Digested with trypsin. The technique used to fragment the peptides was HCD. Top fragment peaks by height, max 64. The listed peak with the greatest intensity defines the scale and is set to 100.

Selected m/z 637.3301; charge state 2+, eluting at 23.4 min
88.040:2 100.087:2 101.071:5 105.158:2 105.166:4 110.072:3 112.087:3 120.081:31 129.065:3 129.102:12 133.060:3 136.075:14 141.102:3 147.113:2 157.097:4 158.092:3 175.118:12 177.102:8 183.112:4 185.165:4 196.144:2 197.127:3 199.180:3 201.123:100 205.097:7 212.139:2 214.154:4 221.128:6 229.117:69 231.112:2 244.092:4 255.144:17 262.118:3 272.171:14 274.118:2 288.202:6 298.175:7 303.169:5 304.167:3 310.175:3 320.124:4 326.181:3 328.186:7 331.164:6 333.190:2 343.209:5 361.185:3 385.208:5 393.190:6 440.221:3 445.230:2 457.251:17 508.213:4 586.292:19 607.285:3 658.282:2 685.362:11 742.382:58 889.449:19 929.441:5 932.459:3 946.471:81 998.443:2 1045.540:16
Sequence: DLVGFGVENAPR - 99%
Mods: none | Matched intensity: 82% | Backbone bonds with an ion: 10 of 11 | Observed mass: 1272.646 Da | Order not shown by the fragments: D1-L2
Assigned peaks:
88.040 2 a(1)
100.087 2 unknown
101.071 5 unknown
105.158 2 unknown
105.166 4 unknown
110.072 3 unknown
112.087 3 imm. R-17
120.081 31 imm. F
129.065 3 unknown
129.102 12 int VG-28
133.060 3 unknown
136.075 14 unknown
141.102 3 unknown
147.113 2 unknown
157.097 4 int VG
158.092 3 y(1)-17
175.118 12 y(1)
177.102 8 int GF-28
183.112 4 unknown
185.165 4 unknown
196.144 2 unknown
197.127 3 unknown
199.180 3 unknown
201.123 100 a(2)
205.097 7 int GF
212.139 2 unknown
214.154 4 unknown
221.128 6 unknown
229.117 69 b(2)
231.112 2 unknown
244.092 4 int EN
255.144 17 y(2)-17
262.118 3 int GFG
272.171 14 y(2)
274.118 2 unknown
288.202 6 unknown
298.175 7 unknown
303.169 5 unknown
304.167 3 int VGF
310.175 3 b(3)-18
320.124 4 unknown
326.181 3 y(3)-17
328.186 7 b(3)
331.164 6 unknown
333.190 2 unknown
343.209 5 y(3)
361.185 3 int VGFG
385.208 5 b(4)
393.190 6 unknown
440.221 3 y(4)-17
445.230 2 y(8)^2+
457.251 17 y(4)
508.213 4 unknown
586.292 19 y(5)
607.285 3 unknown
658.282 2 unknown
685.362 11 y(6)
742.382 58 y(7)
889.449 19 y(8)
929.441 5 y(9)-17
932.459 3 unknown
946.471 81 y(9)
998.443 2 unknown
1045.540 16 y(10)